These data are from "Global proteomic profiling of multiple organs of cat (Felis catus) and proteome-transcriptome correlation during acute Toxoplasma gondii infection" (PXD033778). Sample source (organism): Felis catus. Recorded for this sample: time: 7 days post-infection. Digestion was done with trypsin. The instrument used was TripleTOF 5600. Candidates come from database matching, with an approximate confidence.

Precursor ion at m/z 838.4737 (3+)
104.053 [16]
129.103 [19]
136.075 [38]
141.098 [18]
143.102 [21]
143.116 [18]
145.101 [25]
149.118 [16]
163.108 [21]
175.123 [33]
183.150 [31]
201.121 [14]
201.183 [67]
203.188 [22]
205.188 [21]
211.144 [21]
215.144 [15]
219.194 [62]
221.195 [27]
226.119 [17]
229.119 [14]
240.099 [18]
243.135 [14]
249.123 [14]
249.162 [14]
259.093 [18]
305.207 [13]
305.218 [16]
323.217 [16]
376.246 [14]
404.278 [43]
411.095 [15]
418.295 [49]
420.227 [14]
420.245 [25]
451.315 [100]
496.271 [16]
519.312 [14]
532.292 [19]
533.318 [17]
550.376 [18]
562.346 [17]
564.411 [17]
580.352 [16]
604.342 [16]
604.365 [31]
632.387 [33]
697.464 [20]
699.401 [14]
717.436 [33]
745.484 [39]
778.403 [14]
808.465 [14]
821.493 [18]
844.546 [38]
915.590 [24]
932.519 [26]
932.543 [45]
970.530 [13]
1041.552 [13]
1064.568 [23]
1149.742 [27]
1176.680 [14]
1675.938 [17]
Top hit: [iTRAQ8plex]-DVLLVAQGEMALEEFLK[iTRAQ8plex]
ID confidence: 99%
Other possibilities: -
Mods: an iTRAQ 8-plex tag on the N-terminus and an iTRAQ 8-plex tag on K17
Elemental formula: C100[13C]14H189N25[15N]2O33S
Calculated monoisotopic mass: 2512.4072 Da
Error: -3.2 ppm
Share of listed intensity explained: 24%
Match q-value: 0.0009
Protein: AAA+ ATPase domain-containing protein (DYNC1H1, A0ABI7XU61)
Protein positions: 1448-1464
Protein's organism: Felis catus
Observed mass: 2512.399 Da
Stretches of unproven order: Q7-F15
Matched peaks:
104.053,immonium M
305.218,tag ion
420.245,b1
451.315,y1
519.312,b2
533.318,y6-NH3^2+
564.411,y2
632.387,b3
745.484,b4
844.546,b5
915.590,b6
932.519,y14-H2O^2+